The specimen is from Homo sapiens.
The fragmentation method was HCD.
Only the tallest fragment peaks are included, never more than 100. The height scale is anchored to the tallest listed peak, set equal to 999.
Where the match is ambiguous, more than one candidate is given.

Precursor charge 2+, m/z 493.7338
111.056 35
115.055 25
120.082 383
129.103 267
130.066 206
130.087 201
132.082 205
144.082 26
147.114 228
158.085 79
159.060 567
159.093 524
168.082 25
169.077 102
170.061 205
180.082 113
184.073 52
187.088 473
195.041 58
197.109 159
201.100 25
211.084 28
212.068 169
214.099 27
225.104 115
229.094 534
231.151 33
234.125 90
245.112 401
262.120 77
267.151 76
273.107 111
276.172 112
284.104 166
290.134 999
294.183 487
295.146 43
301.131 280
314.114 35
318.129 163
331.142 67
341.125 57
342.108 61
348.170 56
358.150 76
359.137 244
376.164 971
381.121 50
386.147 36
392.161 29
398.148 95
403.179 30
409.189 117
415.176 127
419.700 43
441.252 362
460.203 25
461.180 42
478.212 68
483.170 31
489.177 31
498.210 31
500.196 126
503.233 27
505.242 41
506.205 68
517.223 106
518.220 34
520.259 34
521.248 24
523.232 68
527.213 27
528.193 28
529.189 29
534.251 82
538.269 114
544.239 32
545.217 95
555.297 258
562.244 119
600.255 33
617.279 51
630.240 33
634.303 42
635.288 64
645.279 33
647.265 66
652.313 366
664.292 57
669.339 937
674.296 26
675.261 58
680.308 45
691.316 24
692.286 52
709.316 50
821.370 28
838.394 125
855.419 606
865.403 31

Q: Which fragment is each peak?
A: 120.08 -> imm. F, 129.10 -> y1-H2O, 130.09 -> y1-NH3, 147.11 -> y1, 159.09 -> imm. W, 201.10 -> int. NN-CO, 229.09 -> int. NN, 234.13 -> int. NF-CO, 262.12 -> int. NF, 267.15 -> int. FF-CO, 276.17 -> y2-H2O, 290.13 -> a2, 294.18 -> y2, 295.15 -> int. FF, 301.13 -> int. WN, 318.13 -> b2, 376.16 -> int. NNF, 409.19 -> int. NFF, 415.18 -> int. WNN, 419.70 -> y6-NH3++, 441.25 -> y3, 523.23 -> int. NNFF, 529.19 -> b4-NH3, 538.27 -> y4-NH3, 555.30 -> y4, 562.24 -> int. WNNF, 652.31 -> y5-NH3, 669.34 -> y5, 838.39 -> y6-NH3, 855.42 -> y6

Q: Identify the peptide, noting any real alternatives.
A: {"MWNNFFK": 0.99}

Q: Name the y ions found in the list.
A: y1, y2, y3, y4, y5 and y6.

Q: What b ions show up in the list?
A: b2.

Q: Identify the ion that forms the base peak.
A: m/z 290.134 = a2; the first 2 residues (MW), charge 1+, minus CO.